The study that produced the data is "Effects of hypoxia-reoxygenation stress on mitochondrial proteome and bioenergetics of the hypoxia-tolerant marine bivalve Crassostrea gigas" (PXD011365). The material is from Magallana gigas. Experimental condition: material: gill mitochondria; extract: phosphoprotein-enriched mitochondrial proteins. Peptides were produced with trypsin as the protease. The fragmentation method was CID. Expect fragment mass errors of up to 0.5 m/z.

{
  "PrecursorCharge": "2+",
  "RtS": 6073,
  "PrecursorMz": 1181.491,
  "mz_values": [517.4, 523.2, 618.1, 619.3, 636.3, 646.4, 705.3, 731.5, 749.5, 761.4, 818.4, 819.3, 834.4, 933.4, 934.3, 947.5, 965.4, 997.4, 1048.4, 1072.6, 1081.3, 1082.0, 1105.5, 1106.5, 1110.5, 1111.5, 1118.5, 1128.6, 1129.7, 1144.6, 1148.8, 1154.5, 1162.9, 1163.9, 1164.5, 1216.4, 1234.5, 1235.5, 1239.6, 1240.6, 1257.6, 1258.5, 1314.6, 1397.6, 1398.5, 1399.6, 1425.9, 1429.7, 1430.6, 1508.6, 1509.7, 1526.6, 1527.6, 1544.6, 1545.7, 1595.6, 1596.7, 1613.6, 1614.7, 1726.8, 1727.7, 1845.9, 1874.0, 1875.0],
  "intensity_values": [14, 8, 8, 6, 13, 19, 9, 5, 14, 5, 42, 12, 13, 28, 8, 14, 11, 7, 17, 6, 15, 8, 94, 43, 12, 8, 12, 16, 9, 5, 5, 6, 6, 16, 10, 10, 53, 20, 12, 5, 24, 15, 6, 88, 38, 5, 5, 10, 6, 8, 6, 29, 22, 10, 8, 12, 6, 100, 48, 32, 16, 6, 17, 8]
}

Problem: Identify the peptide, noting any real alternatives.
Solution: ISC[Carbamidomethyl]QFLSEYEGDDGDENEVR
Posterior probability: 0.99

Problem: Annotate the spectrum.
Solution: 1613.6 (y14), 1105.5 (y10), 1397.6 (y12), 1234.5 (y11), 1614.7 (y14+i), 1106.5 (y10+i), 818.4 (y7), 1398.5 (y12+i), 1726.8 (y15), 1526.6 (y13), 933.4 (y8), 1257.6 (b10), 1235.5 (y11+i), 646.4 (y5), 1048.4 (y9), 1727.7 (y15+i), 1128.6 (b9), 1258.5 (b10+i), 947.5 (b8-18), 749.5 (b6), 517.4 (y4), 636.3 (b5), 1110.5 (b9-18), 1239.6 (b10-18), 1595.6 (y14-18), 965.4 (b8), 1216.4 (y11-18), 1429.7 (b12), 1544.6 (b13), 1129.7 (b9+i), 1508.6 (y13-18), 934.3 (y8+i), 1545.7 (b13+i), 1845.9 (b16), 1072.6 (y18-18^2), 1430.6 (b12+i), 1314.6 (b11), 731.5 (b6-18), 761.4 (y6)

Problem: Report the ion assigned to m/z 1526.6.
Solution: Identity of m/z 1526.6: y13 - the last 13 residues (EYEGDDGDENEVR), charge 1+.

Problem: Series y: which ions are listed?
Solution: y4, y5, y6, y7, y8, y9, y10, y11, y12, y13, y14 and y15.